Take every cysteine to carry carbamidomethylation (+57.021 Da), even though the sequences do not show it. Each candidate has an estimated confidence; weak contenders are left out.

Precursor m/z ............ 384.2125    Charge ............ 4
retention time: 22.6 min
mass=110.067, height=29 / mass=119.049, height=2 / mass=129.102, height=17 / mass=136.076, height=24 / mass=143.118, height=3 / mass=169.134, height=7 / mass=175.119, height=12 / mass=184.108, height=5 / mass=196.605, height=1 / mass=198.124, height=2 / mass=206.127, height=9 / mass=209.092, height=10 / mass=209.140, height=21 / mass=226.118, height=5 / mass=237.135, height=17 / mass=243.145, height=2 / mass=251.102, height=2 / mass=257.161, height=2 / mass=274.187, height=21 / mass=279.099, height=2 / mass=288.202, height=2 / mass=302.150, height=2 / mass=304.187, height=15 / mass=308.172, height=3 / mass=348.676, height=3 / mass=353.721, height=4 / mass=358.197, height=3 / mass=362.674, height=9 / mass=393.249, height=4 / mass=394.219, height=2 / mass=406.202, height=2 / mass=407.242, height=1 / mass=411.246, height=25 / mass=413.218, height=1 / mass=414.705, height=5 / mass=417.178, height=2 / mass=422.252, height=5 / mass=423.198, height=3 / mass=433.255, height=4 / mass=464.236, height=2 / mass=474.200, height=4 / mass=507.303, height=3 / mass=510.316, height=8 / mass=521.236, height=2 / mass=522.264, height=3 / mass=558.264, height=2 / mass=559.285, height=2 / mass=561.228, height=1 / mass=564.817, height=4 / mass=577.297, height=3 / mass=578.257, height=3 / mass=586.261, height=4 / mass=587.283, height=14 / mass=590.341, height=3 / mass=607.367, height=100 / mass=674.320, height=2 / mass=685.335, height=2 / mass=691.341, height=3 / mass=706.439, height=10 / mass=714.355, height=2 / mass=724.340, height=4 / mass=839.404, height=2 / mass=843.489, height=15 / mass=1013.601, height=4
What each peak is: 175.12 is y1, 274.19 is y2, 411.25 is y3, 206.13 is y3^2, 510.32 is y4, 607.37 is y5, 304.19 is y5^2, 706.44 is y6, 353.72 is y6^2, 843.49 is y7, 422.25 is y7^2, 1013.60 is y9, 507.30 is y9^2, 564.82 is y10^2, 243.15 is b2, 521.24 is b4, 578.26 is b5, 691.34 is b6, 414.71 is b7^2, 464.24 is b8^2, 257.16 is y2-17, 394.22 is y3-17, 590.34 is y5-17, 226.12 is b2-17, 561.23 is b5-17, 674.32 is b6-17, 209.14 is internal HV-28, 237.14 is internal HV, 251.10 is internal YD-28, 279.10 is internal YD, 308.17 is internal GIH, 407.24 is internal GIHV, 423.20 is internal DGIH, 433.26 is internal HVPV, 136.08 is imm(Y)
Candidate: NKYDGIHVPVHVR
Confidence: 99%
Could also be: none
Modifications: none
Error: -0.2 ppm
Share of listed intensity explained: 70%
Bond coverage: 11 of 12
Protein match: NADPH--cytochrome P450 reductase (cprA, A0A8S9A135)
Position in protein: 516-528
Protein's organism: Sordaria macrospora
Neutral mass: 1532.821 Da
Residues whose order the peaks leave open: N1-K2

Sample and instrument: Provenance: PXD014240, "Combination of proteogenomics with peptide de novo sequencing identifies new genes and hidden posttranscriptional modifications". Taxon: Sordaria macrospora. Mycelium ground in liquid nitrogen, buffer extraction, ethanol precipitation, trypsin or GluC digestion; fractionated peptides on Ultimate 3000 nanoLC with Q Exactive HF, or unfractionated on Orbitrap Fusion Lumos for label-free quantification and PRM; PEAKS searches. Sample details: strain: R19027 (wild type); genotype: wild type; genome: PRJNA391581; material: mycelium; time: 7 days; medium: BMM liquid medium; method: trypsin digestion, pH 8. Digestion enzyme: trypsin.